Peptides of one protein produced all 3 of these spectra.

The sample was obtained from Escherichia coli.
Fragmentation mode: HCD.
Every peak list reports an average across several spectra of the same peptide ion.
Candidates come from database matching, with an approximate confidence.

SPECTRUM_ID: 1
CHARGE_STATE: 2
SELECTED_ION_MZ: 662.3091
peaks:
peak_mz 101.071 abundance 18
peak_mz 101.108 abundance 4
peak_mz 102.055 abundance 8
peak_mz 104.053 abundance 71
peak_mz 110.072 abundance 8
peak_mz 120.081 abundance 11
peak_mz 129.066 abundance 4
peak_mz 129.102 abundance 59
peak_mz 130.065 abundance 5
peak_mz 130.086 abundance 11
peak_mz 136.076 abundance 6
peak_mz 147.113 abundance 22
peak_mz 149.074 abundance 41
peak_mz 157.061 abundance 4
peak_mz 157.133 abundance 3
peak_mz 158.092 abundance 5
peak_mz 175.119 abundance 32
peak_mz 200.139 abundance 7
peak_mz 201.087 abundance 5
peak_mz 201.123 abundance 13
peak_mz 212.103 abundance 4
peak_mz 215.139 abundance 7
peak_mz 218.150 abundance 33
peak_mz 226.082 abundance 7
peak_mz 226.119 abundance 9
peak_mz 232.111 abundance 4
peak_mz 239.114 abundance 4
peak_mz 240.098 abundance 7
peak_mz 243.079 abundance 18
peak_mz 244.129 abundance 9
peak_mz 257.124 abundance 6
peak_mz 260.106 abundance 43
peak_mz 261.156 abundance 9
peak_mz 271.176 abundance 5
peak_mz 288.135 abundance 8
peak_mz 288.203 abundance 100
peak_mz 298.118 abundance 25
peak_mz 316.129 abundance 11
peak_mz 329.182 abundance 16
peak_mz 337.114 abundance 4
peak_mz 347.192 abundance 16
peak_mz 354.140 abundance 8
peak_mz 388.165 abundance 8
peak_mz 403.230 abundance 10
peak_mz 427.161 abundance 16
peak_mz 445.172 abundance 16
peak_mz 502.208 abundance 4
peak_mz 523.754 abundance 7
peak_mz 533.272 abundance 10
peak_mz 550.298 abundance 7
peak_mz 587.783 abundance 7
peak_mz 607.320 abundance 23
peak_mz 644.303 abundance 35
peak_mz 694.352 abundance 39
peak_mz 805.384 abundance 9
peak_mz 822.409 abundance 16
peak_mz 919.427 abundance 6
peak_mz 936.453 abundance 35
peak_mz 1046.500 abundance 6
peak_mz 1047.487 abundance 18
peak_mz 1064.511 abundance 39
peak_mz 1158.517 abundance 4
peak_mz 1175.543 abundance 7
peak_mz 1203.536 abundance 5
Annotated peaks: 101.071 -> immonium Q, 104.053 -> immonium M, 120.081 -> immonium F, 158.092 -> y1-NH3, 175.119 -> y1, 232.111 -> a2, 243.079 -> b2-NH3, 257.124 -> internal QQ, 260.106 -> b2, 271.176 -> y2-NH3, 288.203 -> y2, 388.165 -> b3, 403.230 -> y3, 502.208 -> b4, 523.754 -> y9-H2O 2+, 533.272 -> y4-NH3, 550.298 -> y4, 587.783 -> y10-H2O 2+, 607.320 -> y5, 694.352 -> y6, 805.384 -> y7-NH3, 822.409 -> y7, 919.427 -> y8-NH3, 936.453 -> y8, 1046.500 -> y9-H2O, 1047.487 -> y9-NH3, 1064.511 -> y9, 1175.543 -> y10-NH3
Candidate: MQQNQSGFDLR
Assignment confidence: 99%

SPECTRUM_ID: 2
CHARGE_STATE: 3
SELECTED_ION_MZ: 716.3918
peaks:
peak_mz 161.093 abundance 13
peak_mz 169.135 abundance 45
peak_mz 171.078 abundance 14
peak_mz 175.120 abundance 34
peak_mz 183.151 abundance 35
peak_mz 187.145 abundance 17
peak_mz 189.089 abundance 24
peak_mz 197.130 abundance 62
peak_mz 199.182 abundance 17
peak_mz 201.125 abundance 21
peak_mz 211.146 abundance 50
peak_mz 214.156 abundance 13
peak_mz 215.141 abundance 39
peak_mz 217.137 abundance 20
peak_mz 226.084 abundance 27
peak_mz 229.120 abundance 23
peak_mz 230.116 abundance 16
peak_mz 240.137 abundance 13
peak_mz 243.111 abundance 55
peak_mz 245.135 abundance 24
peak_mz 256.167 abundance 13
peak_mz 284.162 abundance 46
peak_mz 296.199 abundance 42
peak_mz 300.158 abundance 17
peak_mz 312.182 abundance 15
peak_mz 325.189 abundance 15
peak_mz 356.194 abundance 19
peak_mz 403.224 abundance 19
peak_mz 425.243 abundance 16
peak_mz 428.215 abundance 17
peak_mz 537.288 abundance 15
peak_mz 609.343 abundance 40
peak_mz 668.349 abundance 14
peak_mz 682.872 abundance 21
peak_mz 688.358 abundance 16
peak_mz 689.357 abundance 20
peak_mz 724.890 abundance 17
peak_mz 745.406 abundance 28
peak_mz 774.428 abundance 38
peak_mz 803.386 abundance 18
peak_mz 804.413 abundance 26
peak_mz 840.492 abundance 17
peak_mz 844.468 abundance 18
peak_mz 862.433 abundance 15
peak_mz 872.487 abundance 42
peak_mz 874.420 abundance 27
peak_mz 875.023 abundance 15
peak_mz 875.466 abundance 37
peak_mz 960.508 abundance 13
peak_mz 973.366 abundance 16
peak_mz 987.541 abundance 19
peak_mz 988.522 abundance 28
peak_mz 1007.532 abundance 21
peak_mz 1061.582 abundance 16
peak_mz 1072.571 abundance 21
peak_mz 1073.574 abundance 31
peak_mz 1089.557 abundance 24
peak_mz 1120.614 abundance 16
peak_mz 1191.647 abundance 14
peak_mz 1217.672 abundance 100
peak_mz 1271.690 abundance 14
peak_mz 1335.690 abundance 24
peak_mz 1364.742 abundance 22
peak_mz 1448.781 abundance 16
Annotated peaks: 175.120 -> y1, 226.084 -> b2-NH3, 243.111 -> b2, 256.167 -> internal AAL, 356.194 -> b3, 609.343 -> y11 2+, 682.872 -> y12 2+, 745.406 -> y7, 844.468 -> y8, 1007.532 -> y9, 1120.614 -> y10, 1217.672 -> y11, 1364.742 -> y12
Candidate: NQLTAAALFPLYVNAAAKDR
Assignment confidence: 99%

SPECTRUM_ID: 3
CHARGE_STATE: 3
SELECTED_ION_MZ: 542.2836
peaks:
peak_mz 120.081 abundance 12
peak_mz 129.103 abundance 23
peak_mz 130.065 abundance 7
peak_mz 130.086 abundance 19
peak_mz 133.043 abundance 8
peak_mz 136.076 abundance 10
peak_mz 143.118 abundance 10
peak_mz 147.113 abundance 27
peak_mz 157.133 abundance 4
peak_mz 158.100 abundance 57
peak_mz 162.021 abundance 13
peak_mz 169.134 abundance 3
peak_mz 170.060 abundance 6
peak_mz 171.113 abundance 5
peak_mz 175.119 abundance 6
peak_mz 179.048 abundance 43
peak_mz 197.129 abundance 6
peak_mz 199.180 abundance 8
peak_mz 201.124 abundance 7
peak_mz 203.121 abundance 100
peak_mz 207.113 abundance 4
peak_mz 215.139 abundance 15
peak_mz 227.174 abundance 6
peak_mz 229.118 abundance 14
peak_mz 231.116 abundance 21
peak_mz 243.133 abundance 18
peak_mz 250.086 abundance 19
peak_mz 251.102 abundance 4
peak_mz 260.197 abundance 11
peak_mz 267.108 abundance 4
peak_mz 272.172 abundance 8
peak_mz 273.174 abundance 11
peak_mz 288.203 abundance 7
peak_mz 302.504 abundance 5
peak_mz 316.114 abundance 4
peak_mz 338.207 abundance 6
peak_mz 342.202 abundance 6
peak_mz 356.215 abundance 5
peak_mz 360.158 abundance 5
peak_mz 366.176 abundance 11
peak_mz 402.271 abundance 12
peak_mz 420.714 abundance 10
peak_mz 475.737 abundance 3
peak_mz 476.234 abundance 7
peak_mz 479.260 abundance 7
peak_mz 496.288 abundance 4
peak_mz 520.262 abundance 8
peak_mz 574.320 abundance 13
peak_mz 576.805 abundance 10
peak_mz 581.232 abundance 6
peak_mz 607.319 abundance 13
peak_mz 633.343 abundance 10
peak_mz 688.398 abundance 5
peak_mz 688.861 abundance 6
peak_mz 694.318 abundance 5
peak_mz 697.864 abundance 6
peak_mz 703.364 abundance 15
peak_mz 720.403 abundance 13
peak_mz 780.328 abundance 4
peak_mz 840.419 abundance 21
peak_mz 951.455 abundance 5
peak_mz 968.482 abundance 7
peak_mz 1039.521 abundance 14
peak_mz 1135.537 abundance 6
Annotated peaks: 129.103 -> y1-H2O, 130.086 -> y1-NH3, 147.113 -> y1, 199.180 -> internal LL-CO, 201.124 -> internal VE-CO, 203.121 -> a2, 215.139 -> internal EL-CO, 227.174 -> internal LL, 229.118 -> internal VE, 231.116 -> b2, 243.133 -> internal EL, 260.197 -> y2, 267.108 -> internal HE, 338.207 -> internal ELL-H2O, 342.202 -> internal VEL, 356.215 -> internal ELL, 360.158 -> b3, 402.271 -> y4, 420.714 -> y8 2+, 475.737 -> y9-H2O 2+, 476.234 -> y9-NH3 2+, 520.262 -> y10 2+, 574.320 -> y6, 576.805 -> y11 2+, 633.343 -> y12 2+, 688.861 -> y13-H2O 2+, 697.864 -> y13 2+, 703.364 -> y7, 840.419 -> y8, 951.455 -> y9-NH3, 968.482 -> y9, 1039.521 -> y10
Candidate: MVELLAQHEGDAALK
Assignment confidence: 99%

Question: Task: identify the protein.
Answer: Periplasmic trehalase (treA, P13482).

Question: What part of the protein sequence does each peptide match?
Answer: MQQNQSGFDLR (81-91), MVELLAQHEGDAALK (214-228), NQLTAAALFPLYVNAAAKDR (399-418).

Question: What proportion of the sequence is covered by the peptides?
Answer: 8% (46 of 565 residues).